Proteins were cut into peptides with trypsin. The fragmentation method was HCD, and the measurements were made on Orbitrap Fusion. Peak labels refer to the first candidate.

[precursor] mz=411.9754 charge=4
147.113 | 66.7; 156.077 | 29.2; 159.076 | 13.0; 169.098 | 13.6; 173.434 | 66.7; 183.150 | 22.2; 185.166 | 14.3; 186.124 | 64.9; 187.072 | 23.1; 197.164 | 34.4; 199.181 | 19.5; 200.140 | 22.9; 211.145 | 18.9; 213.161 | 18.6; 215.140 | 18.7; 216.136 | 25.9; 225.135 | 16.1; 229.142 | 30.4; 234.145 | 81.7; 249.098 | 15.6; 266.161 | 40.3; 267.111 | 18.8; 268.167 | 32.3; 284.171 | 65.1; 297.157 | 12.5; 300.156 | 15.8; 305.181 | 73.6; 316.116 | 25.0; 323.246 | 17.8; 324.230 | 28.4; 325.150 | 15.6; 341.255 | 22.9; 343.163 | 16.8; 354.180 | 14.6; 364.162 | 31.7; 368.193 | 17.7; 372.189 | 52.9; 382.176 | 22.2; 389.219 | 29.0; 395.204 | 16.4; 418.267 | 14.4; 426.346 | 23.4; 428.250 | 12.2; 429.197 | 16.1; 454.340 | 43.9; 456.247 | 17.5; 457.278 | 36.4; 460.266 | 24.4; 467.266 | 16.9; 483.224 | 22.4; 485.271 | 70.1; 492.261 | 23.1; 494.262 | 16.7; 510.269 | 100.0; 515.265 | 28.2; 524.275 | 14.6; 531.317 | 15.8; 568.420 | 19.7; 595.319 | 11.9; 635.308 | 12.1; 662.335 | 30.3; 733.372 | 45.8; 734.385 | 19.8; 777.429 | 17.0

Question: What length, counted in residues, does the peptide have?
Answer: A total of 16 residues.

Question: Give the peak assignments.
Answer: [(147.113, "y1+"), (234.145, "y2+"), (305.181, "y3+"), (418.267, "y4+"), (662.335, "y6+"), (733.372, "y7+"), (186.124, "b2+"), (372.189, "b4+"), (485.271, "b5+"), (216.136, "y2-H2O+"), (515.265, "y10-H2O++"), (169.098, "b2-NH3+"), (225.135, "b3-H2O+"), (354.180, "b4-H2O+"), (467.266, "b5-H2O+"), (457.278, "a5+"), (300.156, "internal GEI"), (316.116, "internal ADE"), (428.250, "internal KGEI"), (429.197, "internal ADEI")]

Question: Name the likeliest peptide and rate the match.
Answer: GKGEILEGKADEIASK (0.99)

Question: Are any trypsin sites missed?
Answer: 2 skipped, after K2 and K9.